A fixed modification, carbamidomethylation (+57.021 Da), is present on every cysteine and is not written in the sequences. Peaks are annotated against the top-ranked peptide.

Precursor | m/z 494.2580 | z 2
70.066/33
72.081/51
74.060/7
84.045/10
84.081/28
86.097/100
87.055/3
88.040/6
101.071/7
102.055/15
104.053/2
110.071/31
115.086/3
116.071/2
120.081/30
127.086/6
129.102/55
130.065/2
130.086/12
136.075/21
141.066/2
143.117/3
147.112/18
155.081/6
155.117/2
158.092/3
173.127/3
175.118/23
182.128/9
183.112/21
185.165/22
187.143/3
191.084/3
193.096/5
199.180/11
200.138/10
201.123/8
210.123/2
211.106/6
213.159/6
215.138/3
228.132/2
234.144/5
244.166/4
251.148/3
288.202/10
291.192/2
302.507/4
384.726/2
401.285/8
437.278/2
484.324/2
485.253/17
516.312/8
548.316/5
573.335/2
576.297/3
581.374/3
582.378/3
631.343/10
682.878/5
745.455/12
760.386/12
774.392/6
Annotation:
* 175.118 = y1
* 288.202 = y2
* 401.285 = y3
* 516.312 = y4
* 631.343 = y5
* 760.386 = y6
* 228.132 = b2
* 158.092 = y1-NH3
* 210.123 = b2-H2O
* 211.106 = b2-NH3
* 101.071 = a1
* 200.138 = a2
* 485.253 = p-H2O^2+
* 72.081 = imm. V
* 84.045 = imm. E-H2O
* 86.097 = imm. L/I
* 88.040 = imm. D
* 102.055 = imm. E
Putative peptide: QVEDDILR 99%
Modified residues: none
Precursor mass error: -1.8 ppm
Explained intensity: 41%
Backbone bonds with an ion: 6 of 7
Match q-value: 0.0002
Residues whose order the peaks leave open: Q1-V2

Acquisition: The material is from Nasonia vitripennis. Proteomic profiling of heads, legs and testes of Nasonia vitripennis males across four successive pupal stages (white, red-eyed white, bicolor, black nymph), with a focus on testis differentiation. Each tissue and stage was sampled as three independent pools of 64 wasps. Protein digestion was performed with trypsin. Mass spectrometer used: Q Exactive HF.